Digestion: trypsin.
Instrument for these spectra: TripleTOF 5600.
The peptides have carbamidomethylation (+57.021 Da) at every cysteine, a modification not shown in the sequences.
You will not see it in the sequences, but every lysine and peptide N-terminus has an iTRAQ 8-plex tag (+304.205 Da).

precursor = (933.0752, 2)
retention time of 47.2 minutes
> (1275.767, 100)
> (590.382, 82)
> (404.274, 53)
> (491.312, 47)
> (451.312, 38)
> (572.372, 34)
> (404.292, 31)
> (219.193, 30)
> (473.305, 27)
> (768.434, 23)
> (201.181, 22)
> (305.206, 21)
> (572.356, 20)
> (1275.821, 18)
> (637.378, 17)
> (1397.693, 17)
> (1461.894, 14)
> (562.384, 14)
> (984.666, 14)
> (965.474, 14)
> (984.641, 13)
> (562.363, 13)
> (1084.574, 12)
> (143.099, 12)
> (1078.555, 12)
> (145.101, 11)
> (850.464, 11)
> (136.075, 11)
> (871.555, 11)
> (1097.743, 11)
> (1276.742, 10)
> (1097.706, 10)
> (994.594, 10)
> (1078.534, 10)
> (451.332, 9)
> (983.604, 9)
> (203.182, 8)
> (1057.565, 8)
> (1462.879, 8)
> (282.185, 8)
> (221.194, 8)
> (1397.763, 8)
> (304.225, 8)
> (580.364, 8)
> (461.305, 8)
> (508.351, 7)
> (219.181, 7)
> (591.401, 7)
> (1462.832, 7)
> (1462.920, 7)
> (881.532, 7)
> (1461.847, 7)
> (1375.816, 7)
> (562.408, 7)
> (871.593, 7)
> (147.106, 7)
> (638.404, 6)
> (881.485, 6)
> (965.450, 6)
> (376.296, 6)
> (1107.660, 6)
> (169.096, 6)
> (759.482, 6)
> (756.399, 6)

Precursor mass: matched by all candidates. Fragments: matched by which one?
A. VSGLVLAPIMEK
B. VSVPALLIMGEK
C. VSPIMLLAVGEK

B = VSVPALLIMGEK. In terms of matched b and y ions, the counts are 5 for A, 14 for B and 6 for C.

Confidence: almost certain, 99%
Fragment ions: y(9) = 1275.767, b(3) = 590.382, b(1) = 404.274, b(2) = 491.312, y(1) = 451.312, b(3)-H2O = 572.372, b(2)-H2O = 473.305, y(4) = 768.434, y(3) = 637.378, a(3) = 562.384, b(7) = 984.641, b(6) = 871.555, b(8) = 1097.706, y(6) = 994.594, y(2) = 580.364, PALLI internal = 508.351, y(11) = 1461.847, y(7) = 1107.660, PA internal = 169.096